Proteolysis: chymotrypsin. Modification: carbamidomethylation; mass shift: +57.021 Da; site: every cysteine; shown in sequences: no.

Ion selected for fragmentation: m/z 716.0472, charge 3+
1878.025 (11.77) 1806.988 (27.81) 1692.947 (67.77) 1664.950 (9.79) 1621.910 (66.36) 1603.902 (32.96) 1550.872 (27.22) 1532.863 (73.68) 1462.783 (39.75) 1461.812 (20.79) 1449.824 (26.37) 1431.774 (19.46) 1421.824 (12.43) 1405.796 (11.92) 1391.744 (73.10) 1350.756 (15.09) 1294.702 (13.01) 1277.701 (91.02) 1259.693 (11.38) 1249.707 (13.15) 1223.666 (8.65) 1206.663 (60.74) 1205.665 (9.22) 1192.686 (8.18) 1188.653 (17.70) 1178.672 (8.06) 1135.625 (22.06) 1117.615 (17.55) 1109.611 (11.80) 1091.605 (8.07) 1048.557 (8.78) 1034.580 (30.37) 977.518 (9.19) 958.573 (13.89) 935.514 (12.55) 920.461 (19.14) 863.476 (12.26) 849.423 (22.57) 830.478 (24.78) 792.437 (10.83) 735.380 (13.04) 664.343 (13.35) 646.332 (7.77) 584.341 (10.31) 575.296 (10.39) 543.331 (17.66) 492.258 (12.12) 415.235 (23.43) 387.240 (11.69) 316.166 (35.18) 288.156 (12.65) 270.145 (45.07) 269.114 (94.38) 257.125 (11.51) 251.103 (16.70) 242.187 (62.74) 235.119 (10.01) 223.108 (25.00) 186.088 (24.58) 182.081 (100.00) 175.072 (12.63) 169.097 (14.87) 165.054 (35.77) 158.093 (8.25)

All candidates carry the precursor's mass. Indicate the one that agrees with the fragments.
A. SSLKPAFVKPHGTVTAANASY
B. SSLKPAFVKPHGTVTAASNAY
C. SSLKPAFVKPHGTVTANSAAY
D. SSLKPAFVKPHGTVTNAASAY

Option: A; peptide: SSLKPAFVKPHGTVTAANASY. The b and y ion matches total 16 for A, 13 for B, 12 for C and 12 for D.

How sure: 99%
Fragment annotation:
158.093 internal AN-CO
169.097 internal PA
175.072 b2
182.081 y1
186.088 internal AN
235.119 internal PH
242.187 internal LK
251.103 y2-H2O
257.125 internal AAN
269.114 y2
270.145 b3-H2O
288.156 b3
316.166 internal PAF
415.235 internal PAFV
492.258 internal PHGTV
543.331 internal PAFVK
584.341 b6
830.478 b8
958.573 b9
1192.686 b11
1249.707 b12
1350.756 b13
1421.824 a14
1449.824 b14
1532.863 b15-H2O
1550.872 b15
1603.902 b16-H2O
1621.910 b16
1664.950 a17
1692.947 b17
1806.988 b18
1878.025 b19